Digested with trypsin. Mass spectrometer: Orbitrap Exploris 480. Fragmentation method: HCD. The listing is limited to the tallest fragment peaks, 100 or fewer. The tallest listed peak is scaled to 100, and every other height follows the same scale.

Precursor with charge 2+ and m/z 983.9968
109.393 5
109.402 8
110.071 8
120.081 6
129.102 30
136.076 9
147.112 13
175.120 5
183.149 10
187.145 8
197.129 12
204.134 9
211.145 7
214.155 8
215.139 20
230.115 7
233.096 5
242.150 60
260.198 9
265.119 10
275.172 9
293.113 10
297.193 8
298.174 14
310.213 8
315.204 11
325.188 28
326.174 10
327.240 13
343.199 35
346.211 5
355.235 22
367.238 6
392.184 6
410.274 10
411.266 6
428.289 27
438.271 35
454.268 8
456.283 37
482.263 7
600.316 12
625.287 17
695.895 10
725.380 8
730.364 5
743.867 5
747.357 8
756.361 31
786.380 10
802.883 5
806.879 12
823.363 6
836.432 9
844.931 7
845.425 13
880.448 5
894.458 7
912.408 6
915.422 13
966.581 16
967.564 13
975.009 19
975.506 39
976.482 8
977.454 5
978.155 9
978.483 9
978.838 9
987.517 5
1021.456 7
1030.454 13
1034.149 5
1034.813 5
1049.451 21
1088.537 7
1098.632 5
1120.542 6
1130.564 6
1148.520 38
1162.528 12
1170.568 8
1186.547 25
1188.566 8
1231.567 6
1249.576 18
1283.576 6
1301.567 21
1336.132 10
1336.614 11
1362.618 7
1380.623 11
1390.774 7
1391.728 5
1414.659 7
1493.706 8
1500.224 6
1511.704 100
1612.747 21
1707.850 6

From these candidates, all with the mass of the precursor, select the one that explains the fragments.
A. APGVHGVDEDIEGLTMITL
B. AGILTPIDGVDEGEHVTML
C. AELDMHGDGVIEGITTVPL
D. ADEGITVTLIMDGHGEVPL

B.

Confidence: confident
What each peak is: 110.071 imm(H); 214.155 a3; 242.150 b3; 326.174 int(PID); 327.240 a4; 355.235 b4; 428.289 a5; 438.271 b5-H2O; 456.283 b5; 482.263 int(PIDGV); 600.316 y5; 743.867 b15-H2O^2; 747.357 y14-H2O^2; 756.361 y14^2; 786.380 y7; 806.879 y15^2; 915.422 y8; 1030.454 y9; 1186.547 y11; 1283.576 y12-H2O; 1301.567 y12; 1414.659 y13; 1493.706 y14-H2O; 1511.704 y14; 1612.747 y15; 1707.850 y16-H2O